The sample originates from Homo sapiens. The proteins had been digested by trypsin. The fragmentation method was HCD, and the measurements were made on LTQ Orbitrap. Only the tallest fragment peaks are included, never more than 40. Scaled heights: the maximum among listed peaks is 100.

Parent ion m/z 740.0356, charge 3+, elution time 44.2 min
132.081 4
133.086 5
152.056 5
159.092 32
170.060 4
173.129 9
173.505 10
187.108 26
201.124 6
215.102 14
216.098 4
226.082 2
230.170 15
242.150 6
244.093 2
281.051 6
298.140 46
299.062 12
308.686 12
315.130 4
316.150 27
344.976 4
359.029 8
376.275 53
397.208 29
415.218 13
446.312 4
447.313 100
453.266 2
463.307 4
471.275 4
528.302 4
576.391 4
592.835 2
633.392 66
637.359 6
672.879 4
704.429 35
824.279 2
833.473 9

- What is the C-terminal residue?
  Lysine, K.

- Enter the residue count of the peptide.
  The peptide is 18 residues long.

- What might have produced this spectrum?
  - DVTVLQNTDGNNNEAWAK(tmt): almost certain

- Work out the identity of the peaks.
  m/z 159.092: immonium W
m/z 173.129: int VT-CO
m/z 187.108: a2
m/z 201.124: int VT
m/z 215.102: b2
m/z 216.098: int NT
m/z 226.082: int NE-H2O
m/z 230.170: intact tag
m/z 242.150: int LQ
m/z 244.093: int NE
m/z 298.140: b3-H2O
m/z 308.686: y3-NH3²⁺
m/z 315.130: int NEA
m/z 316.150: b3
m/z 376.275: y1
m/z 397.208: b4-H2O
m/z 415.218: b4
m/z 447.313: y2
m/z 528.302: b5
m/z 633.392: y3
m/z 704.429: y4
m/z 833.473: y5